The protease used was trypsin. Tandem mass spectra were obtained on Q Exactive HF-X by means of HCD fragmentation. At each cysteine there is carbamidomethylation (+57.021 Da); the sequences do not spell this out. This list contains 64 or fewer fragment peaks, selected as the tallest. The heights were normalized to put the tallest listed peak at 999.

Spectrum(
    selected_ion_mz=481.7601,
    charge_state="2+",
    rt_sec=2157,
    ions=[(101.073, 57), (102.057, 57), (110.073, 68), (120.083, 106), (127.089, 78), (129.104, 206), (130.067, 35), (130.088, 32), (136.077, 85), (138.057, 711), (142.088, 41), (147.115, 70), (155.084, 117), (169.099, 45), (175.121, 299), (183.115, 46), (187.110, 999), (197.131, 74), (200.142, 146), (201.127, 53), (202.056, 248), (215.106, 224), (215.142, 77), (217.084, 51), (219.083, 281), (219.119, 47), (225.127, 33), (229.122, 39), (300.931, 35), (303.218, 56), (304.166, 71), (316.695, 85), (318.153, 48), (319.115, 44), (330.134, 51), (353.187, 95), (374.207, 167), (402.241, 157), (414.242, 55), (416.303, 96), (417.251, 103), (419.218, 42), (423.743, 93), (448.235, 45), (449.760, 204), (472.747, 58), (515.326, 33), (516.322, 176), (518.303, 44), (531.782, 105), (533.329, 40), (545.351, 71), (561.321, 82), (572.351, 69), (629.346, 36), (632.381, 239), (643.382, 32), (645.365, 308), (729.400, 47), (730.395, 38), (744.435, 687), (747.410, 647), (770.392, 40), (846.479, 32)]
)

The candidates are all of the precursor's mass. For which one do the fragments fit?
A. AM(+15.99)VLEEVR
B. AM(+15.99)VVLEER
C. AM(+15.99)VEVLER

C fits best. Compare the matched b and y ions: 5 for A, 6 for B and 8 for C.

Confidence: 99%
Fragment annotation:
immonium E	102.057
b2-CH4SO	155.084
y1	175.121
b2	219.083
y2	304.166
b3	318.153
y3	417.251
prec-CH4SO++	449.760
y4	516.322
y5	645.365
y6	744.435
b7-H2O	770.392